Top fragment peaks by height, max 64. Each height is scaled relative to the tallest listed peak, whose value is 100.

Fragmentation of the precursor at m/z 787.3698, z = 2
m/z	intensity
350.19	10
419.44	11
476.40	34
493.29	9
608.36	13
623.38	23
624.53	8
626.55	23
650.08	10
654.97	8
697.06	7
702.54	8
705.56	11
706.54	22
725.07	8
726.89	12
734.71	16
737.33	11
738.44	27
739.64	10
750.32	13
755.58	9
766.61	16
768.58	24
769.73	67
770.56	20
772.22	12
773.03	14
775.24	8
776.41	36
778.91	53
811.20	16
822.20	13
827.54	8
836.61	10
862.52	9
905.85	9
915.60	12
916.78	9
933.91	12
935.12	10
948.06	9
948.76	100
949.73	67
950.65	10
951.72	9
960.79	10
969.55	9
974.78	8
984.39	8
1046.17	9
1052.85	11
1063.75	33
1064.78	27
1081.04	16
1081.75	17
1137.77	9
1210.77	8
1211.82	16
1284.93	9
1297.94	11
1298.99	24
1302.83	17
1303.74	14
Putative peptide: EFSFDPLDFGFPR
How sure: 99%
Modifications: none
Calculated mass: 1572.7249 Da
Explained intensity: 42%
Backbone bonds with an ion: 9 of 12
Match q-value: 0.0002
Neutral mass: 1572.725 Da
Fragment ions: 419.44 is y3, 476.40 is y4, 493.29 is b4-H2O, 608.36 is b5-H2O, 623.38 is y5, 624.53 is y5 iso1, 626.55 is b5, 705.56 is b6-H2O, 738.44 is y6, 739.64 is y6 iso1, 836.61 is b7, 948.76 is y8, 949.73 is y8 iso1, 1063.75 is y9, 1064.78 is y9 iso1, 1137.77 is b10-H2O, 1210.77 is y10, 1297.94 is y11, 1302.83 is b11, 1303.74 is b11 iso1

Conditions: Taxonomy: Selaginella moellendorffii. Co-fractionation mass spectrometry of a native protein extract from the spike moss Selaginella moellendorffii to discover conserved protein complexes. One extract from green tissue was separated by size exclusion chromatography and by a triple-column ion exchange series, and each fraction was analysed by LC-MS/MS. Experimental condition: run type: fraction series; material: green tissue; extract: native protein extract, size exclusion chromatography; fraction: SEC fraction 12. Digested with trypsin. Recorded on Orbitrap Fusion Lumos. MS2 resolution: low (0.5 m/z tolerance).